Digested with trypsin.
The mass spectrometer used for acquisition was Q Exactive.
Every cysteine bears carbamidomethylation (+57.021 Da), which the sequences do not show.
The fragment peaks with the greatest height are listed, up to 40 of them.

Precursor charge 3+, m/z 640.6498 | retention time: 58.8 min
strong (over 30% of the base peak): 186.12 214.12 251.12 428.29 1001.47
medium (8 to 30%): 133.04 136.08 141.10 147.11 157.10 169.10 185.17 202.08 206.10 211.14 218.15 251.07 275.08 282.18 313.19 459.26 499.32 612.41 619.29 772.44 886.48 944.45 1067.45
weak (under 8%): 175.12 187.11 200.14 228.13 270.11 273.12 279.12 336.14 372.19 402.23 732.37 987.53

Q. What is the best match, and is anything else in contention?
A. NVVSNASCTTNCLAPLAK (prob. 99%)

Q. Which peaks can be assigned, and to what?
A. y1 147.11, y2 218.15, y4 428.29, y5 499.32, y6 612.41, y7 772.44, y8 886.48, y9 987.53, b2 214.12, b3 313.19, y2-H2O 200.14, a2 186.12, int AP-CO 141.10, int AP 169.10, int VS 187.11, int SN 202.08, int PL 211.14, int SNA 273.12, int NC 275.08, int LAP 282.18, int VSNA 372.19, imm C(cam) 133.04

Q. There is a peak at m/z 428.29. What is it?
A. You are looking at y4 at m/z 428.29, which corresponds to the last 4 residues (PLAK), charge 1+.

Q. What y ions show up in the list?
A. y1, y2, y4, y5, y6, y7, y8 and y9.

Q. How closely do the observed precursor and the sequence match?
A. Calculated m/z 640.6486 implies an error of +1.8 ppm.

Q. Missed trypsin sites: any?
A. Count: 0.